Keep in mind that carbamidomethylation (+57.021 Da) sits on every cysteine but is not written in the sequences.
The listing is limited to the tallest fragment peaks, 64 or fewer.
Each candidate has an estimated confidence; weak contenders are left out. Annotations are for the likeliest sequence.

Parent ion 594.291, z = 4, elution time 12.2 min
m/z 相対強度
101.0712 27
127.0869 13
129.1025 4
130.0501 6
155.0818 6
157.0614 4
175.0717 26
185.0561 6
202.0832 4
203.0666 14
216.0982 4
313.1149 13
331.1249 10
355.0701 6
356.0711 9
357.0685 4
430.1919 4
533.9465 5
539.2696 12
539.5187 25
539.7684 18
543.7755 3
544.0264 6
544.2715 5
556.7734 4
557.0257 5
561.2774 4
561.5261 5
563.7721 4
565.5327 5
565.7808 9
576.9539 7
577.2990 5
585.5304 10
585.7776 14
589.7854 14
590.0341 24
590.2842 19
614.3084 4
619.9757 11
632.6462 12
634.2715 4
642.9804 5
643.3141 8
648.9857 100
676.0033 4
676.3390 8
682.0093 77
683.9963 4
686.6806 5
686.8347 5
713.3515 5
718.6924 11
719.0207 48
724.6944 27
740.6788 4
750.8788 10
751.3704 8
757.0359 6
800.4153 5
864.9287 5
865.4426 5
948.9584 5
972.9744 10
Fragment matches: 686.8347 -> y11++, 750.8788 -> y12++, 800.4153 -> y13++, 533.9465 -> y13+++, 864.9287 -> y14++, 576.9539 -> y14+++, 619.9757 -> y15+++, 972.9744 -> y16++, 648.9857 -> y16+++, 682.0093 -> y17+++, 724.6944 -> y18+++, 543.7755 -> y18++++, 565.5327 -> y19++++, 203.0666 -> b2, 331.1249 -> b3, 430.1919 -> b4, 185.0561 -> b2-H2O, 313.1149 -> b3-H2O, 175.0717 -> a2, 589.7854 -> prec-H2O++++, 590.0341 -> prec-NH3++++, 216.0982 -> int SQ, 101.0712 -> imm. Q, 544.0264 -> y18++++ isotope, 565.7808 -> y19++++ isotope, 590.2842 -> prec-NH3++++ isotope
Call: DSQVSEEVKTRHSEKSQRED
Confidence in the match: 0.90
Mods: none | Cleavages seen: 9 of 19 | Species: Homo sapiens | Measured neutral mass: 2373.135 Da | Residues whose order the peaks leave open: T10-D20

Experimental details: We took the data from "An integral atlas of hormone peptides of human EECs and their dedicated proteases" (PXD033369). The sample material stems from Homo sapiens. Lysates: urea lysis, methanol/chloroform peptide extraction; supernatants acidified. Reduction/alkylation, Oasis HLB SPE. Nano-LC C18 (Poroshell 50 cm), 95 min gradient, Orbitrap Exploris 480 DDA, stepped HCD. Recorded for this sample: genotype: wild type. Protease: none. Source instrument: Orbitrap Exploris 480.